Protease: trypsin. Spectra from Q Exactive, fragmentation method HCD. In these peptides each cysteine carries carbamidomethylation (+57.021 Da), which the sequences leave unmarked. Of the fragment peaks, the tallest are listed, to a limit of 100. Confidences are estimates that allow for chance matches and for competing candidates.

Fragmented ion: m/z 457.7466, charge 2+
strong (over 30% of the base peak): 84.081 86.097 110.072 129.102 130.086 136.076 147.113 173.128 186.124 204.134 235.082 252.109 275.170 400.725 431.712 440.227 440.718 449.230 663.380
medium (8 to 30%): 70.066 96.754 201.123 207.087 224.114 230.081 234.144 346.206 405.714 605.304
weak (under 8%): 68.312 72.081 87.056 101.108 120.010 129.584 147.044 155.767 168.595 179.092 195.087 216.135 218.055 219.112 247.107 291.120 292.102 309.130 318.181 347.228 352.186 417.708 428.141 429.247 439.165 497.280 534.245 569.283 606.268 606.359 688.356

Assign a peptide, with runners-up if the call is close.
NHGFLAAGK
ID confidence: 0.99

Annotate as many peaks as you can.
y1	147.113
y2	204.134
y3	275.170
y4	346.206
y6	606.359
y7	663.380
y8++	400.725
b2	252.109
b3	309.130
b5	569.283
y1-H2O	129.102
y1-NH3	130.086
y2-H2O	186.124
b2-NH3	235.082
b3-H2O	291.120
b3-NH3	292.102
a1	87.056
a2	224.114
p-NH3++	449.230
int HG	195.087
int GFL	318.181
K-NH3 immonium	84.081
L/I immonium	86.097
K immonium	101.108
H immonium	110.072

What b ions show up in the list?
b2, b3 and b5.

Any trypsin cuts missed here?
There are none.

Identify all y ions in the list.
y1, y2, y3, y4, y6, y7 and y8.